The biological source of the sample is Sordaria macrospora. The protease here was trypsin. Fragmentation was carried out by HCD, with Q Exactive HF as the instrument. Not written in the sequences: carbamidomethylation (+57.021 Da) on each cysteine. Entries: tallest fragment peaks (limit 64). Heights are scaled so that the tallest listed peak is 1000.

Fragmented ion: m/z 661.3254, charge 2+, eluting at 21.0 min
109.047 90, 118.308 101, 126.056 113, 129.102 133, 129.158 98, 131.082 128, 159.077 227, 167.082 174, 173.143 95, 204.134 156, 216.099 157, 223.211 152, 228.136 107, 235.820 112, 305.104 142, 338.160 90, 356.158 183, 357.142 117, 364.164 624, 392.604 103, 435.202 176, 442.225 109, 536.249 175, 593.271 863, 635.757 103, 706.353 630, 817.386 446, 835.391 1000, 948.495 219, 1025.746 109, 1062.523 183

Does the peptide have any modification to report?
No.

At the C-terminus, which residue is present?
Lysine [K].

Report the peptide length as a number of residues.
It contains 13 residues.

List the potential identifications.
TGTNIELGTACGK [confident, 99%]

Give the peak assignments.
[(129.102, "y1-H2O+"), (131.082, "a2+"), (159.077, "b2+"), (204.134, "y2+"), (216.099, "int TN"), (228.136, "int NI"), (356.158, "b4-H2O+"), (357.142, "b4-NH3+"), (364.164, "y3+"), (435.202, "y4+"), (536.249, "y5+"), (593.271, "y6+"), (706.353, "y7+"), (817.386, "y8-H2O+"), (835.391, "y8+"), (1062.523, "y10+")]

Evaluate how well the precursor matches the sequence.
Since the calculated m/z is 661.3245, the error works out to +1.4 ppm.